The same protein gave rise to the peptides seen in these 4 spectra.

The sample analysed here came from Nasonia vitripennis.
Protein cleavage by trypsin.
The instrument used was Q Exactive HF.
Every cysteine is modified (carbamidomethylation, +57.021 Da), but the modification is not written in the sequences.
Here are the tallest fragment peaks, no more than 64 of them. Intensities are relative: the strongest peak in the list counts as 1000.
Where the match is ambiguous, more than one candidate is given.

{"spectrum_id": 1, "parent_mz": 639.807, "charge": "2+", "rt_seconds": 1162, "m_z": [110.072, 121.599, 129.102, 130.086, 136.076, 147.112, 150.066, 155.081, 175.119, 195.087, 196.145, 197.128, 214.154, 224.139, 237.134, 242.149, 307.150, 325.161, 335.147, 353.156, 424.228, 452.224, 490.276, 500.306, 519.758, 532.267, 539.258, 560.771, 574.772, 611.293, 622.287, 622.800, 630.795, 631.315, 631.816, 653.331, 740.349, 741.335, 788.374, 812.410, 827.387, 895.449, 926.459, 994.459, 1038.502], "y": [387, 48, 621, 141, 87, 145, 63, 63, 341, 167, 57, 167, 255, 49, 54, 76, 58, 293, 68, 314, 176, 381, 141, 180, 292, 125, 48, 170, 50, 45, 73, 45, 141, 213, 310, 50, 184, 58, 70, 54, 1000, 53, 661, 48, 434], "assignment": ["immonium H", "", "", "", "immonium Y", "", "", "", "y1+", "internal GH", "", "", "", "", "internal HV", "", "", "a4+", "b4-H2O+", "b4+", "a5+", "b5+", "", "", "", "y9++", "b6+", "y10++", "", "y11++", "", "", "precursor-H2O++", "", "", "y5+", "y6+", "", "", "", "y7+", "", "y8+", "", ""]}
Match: GTGHVSSSYIDR (confidence 99%)

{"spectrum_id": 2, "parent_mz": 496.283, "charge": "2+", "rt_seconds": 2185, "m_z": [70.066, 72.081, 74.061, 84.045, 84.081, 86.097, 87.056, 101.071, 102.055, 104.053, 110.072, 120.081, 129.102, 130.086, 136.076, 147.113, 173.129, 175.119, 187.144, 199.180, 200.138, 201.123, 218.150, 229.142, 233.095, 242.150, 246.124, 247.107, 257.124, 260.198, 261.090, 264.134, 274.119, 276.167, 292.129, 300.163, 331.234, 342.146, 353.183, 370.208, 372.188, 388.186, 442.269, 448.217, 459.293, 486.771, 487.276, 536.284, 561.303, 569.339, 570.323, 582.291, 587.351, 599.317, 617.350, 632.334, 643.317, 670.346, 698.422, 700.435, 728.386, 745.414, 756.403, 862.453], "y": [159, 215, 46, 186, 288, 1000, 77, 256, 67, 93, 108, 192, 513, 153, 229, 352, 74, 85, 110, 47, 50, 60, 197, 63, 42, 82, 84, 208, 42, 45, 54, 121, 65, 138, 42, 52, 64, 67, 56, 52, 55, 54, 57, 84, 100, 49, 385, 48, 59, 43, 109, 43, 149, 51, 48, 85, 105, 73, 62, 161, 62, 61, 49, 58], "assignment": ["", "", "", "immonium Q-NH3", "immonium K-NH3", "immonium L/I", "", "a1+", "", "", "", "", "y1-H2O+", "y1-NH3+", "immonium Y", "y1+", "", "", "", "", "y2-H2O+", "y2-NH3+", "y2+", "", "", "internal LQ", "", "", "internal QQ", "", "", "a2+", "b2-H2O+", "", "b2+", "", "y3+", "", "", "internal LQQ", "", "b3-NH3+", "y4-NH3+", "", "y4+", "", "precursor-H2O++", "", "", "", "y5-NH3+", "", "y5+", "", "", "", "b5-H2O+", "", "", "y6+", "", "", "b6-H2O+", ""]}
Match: QYLQQLAK (confidence 99%)

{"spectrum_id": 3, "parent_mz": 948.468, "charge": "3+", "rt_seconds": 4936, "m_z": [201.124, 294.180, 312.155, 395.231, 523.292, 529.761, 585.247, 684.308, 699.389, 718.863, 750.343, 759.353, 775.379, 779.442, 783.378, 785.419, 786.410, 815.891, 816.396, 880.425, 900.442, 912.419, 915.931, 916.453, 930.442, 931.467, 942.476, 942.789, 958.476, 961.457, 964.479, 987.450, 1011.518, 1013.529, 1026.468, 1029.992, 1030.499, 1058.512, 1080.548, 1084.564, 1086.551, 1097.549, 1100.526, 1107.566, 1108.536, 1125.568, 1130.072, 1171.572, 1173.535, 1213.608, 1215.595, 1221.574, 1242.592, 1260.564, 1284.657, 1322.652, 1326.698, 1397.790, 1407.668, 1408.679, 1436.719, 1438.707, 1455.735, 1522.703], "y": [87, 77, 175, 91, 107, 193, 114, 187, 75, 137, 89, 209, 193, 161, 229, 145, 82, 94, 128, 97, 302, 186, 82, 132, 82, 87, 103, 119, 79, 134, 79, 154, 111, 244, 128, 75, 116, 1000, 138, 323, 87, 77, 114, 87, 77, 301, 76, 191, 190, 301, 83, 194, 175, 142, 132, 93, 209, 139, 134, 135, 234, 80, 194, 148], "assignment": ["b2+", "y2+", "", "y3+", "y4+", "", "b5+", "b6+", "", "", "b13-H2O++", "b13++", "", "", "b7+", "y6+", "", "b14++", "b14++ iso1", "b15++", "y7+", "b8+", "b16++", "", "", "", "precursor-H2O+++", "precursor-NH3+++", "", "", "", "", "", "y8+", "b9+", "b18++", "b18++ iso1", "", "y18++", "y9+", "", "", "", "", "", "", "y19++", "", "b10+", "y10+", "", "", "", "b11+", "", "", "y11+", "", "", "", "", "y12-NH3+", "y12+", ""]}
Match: SLCSHVVENFSKELEAIDYVQTFK (confidence 99%)

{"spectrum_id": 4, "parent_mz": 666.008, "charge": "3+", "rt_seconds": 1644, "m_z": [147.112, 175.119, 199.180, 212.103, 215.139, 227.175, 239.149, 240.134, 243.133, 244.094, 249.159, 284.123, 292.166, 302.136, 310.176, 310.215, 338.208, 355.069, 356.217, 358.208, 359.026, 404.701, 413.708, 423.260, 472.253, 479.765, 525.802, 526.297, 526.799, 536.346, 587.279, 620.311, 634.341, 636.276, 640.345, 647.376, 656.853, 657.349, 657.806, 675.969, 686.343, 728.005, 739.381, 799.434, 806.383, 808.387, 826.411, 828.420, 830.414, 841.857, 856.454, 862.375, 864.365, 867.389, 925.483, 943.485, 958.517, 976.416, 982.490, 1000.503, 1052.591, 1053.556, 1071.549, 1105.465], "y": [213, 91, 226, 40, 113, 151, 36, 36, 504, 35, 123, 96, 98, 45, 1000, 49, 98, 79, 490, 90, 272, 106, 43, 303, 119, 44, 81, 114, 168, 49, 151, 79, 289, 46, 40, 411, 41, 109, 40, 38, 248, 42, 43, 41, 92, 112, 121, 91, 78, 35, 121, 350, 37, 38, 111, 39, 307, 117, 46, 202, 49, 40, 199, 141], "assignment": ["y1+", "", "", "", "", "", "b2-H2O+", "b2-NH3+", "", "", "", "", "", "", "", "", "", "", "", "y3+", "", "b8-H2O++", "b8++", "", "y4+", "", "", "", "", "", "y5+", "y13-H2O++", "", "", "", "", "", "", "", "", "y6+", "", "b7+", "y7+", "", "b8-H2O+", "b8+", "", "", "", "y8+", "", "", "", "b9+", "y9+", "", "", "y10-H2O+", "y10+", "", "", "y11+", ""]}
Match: KQPSSPNSVAGSGIVDNPNK (confidence 99%)

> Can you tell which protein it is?
WH1 domain-containing protein (100116286, A0A7M7HCE1).

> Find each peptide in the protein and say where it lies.
GTGHVSSSYIDR (23-34), QYLQQLAK (240-247), SLCSHVVENFSKELEAIDYVQTFK (604-627), KQPSSPNSVAGSGIVDNPNK (703-722).

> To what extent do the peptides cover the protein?
The peptides include 64 of the 843 residues of the protein (8%).